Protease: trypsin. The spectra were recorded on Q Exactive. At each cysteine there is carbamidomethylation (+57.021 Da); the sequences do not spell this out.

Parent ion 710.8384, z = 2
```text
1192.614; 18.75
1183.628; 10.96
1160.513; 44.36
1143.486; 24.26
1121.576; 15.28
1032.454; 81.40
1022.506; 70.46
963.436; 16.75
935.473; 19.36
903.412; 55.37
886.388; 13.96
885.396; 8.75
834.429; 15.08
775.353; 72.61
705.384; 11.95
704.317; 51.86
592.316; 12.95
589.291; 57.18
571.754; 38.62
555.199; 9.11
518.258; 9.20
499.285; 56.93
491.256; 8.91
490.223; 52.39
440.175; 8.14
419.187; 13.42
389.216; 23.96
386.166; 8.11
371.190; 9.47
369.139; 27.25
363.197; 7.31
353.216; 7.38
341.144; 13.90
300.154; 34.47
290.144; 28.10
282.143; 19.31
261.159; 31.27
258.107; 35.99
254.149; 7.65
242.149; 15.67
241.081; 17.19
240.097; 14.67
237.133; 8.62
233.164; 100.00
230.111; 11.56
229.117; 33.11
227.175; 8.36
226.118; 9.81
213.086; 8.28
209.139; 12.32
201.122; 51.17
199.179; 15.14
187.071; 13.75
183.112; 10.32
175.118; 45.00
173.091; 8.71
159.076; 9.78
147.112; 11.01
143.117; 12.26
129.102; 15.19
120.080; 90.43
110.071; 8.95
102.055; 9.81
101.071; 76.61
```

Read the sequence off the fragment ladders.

Given a precursor m/z of 710.8384 and a charge of 2+, the neutral mass equals 1419.662 Da.

y series (read from the C-terminus; start 19.018, water plus a proton):
y1 175.118: +156.100 = R
y2 290.144: +115.026 = D
y3 419.187: +129.043 = E
y4 490.223: +71.036 = A
y5 589.291: +99.068 = V
y6 704.317: +115.026 = D
y7 775.353: +71.036 = A
y8 903.412: +128.059 = Q
y9 1032.454: +129.042 = E
y10 1160.513: +128.059 = Q
What remains between the final y ion and the whole peptide (MH+)? 260.16 = possibly F + L/I

b series read N-terminus first; origin at a proton (1.007):
b2 261.159: +260.152 = possibly F + L/I
b3 389.216: +128.057 = Q
b4 518.258: +129.042 = E

These singly charged ions give only part of the sequence: [260.152 Da]QEQADVAEDR.

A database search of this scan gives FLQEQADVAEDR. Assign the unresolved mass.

Gap 260.152 -> FL (260.152)
Total: 1419.663 Da calculated, 1419.662 Da from the precursor.

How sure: 99%
Explained peaks:
imm Q 101.071
imm E 102.055
imm F 120.080
AD-CO internal 159.076
y1 175.118
AD internal 187.071
QE-CO internal 230.111
a2 233.164
QE-H2O internal 240.097
LQ internal 242.149
QE internal 258.107
b2 261.159
VAE-H2O internal 282.143
y2 290.144
VAE internal 300.154
LQE internal 371.190
QEQ internal 386.166
b3 389.216
y3 419.187
y4 490.223
b4 518.258
y10-H2O^2 571.754
y5 589.291
y6 704.317
y7 775.353
y8-H2O 885.396
y8-NH3 886.388
y8 903.412
y9 1032.454
y10-NH3 1143.486
y10 1160.513